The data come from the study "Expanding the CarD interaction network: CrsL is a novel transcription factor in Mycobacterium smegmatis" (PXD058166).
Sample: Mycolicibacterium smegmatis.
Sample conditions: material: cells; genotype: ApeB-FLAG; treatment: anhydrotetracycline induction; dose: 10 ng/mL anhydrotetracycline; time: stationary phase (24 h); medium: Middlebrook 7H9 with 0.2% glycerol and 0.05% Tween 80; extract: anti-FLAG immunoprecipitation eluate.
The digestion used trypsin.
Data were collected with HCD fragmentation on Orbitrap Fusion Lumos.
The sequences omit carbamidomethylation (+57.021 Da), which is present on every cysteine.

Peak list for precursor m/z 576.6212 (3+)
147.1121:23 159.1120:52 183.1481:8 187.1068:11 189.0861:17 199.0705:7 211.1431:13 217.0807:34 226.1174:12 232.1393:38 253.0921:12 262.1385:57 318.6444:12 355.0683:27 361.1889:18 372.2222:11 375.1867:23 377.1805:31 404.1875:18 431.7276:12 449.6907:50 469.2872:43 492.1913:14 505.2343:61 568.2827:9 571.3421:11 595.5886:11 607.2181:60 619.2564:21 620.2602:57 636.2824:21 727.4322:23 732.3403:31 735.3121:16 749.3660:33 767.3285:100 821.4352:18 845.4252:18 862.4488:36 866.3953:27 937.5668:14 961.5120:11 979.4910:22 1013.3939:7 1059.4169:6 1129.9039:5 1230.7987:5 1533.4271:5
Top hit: QGGHGQALLVFDTGDGR (firm)
Mods: none; Calculated mass: 1726.8387 Da; Explained intensity: 49%; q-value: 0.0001; Residues whose order the peaks leave open: Q1-A7, G14-D15, G16-R17
Fragment ions: {"232.14": "y2", "404.19": "y4", "505.23": "y5", "620.26": "y6", "767.33": "y7", "866.40": "y8", "636.28": "b7", "318.64": "b7²⁺", "749.37": "b8", "375.19": "b8²⁺", "862.45": "b9", "431.73": "b9²⁺", "961.51": "b10", "619.26": "b7-NH3", "732.34": "b8-NH3", "845.43": "b9-NH3", "189.09": "DT-CO internal", "199.07": "DT-H2O internal", "217.08": "DT internal"}